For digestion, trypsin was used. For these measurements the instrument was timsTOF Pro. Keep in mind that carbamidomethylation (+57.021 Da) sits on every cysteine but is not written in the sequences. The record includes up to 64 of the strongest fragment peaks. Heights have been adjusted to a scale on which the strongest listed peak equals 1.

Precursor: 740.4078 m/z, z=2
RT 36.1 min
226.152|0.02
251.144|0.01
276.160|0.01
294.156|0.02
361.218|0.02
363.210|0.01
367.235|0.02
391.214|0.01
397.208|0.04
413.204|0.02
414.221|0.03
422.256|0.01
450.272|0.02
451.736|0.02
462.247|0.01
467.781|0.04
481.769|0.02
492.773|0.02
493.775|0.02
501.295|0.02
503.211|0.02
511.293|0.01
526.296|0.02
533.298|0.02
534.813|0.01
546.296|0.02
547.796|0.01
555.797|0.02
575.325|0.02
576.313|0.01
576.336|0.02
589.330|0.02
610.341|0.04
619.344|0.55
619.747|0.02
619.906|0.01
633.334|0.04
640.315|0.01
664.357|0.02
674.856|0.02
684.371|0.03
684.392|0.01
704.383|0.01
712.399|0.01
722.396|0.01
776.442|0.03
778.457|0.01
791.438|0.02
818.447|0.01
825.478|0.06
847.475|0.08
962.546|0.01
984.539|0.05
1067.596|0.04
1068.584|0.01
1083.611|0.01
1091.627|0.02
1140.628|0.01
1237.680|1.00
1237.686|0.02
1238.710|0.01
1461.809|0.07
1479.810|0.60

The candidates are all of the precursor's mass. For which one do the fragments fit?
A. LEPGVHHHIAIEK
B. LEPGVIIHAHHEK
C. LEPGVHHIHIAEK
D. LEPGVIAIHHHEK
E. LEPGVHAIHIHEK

E

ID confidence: 99%
Fragment assignments:
276.160  y2
526.296  y4
776.442  y6
847.475  y7
984.539  y8
492.773  y8²⁺
1083.611  y9
1140.628  y10
1237.680  y11
619.344  y11²⁺
397.208  b4
633.334  b6
704.383  b7
1067.596  b10
533.298  y9-H2O²⁺
610.341  y11-H2O²⁺
674.856  y12-H2O²⁺
1479.810  p
294.156  internal GVH
462.247  internal PGVHA
501.295  internal IHIH